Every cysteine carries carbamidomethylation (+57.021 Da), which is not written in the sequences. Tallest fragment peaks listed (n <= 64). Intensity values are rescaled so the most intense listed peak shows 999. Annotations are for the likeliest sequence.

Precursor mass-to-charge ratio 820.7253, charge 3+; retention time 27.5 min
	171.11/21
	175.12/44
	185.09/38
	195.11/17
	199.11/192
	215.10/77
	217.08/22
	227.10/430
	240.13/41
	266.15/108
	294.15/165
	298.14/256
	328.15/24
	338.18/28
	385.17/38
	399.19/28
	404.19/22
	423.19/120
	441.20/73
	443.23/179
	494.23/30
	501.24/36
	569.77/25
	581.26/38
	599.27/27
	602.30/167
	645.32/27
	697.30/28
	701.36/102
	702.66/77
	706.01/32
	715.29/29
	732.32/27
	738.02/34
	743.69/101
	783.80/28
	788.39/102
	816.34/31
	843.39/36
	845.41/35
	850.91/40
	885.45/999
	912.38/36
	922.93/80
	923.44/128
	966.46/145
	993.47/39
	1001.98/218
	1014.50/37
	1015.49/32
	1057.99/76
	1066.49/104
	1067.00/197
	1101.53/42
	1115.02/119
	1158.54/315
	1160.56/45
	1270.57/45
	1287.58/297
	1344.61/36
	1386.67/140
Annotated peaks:
y1 +R: 175.12
y2 +Y: 338.18
y3 +Y: 501.24
y4 +T: 602.30
y5 +V: 701.36
y6 +S: 788.39
y7 +P: 885.45
y7++: 443.23
y8 +E: 1014.50
y9 +S: 1101.53
y10 +G: 1158.54
y11 +E: 1287.58
y12 +V: 1386.67
y15++ +GEK: 850.91
y17++ +GS: 922.93
y18++ +S: 966.46
y19++ +A: 1001.98
y11-NH3: 1270.57
y19-NH3++: 993.47
int TP-CO: 171.11
int PS: 185.09
int TP: 199.11
int SE: 217.08
int EP: 227.10
y17++ isotope: 923.44
Best match: MATPGASGSGEKVEGSEPSVTYYR
Probability correct: 99%
PTMs: none; Elemental formula: C104H162N28O39S; Monoisotopic mass: 2459.1275 Da; Precursor error: +10.8 ppm; Intensity explained: 64%; Bond coverage: 16 of 23; Source protein: Cytochrome b5 heme-binding domain-containing protein (Cyb5b, Q3TH64); Position in protein: 1-24; Protein's organism: Mus musculus; Order not fixed by the main ion series: M1-G5, G8-S9, G10-K12

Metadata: Sample origin: Mus musculus. Experimental condition: strain: GAN-KP gastric cancer cells; material: extracellular vesicles from conditioned medium. The proteins had been digested by trypsin. Instrument | Q Exactive.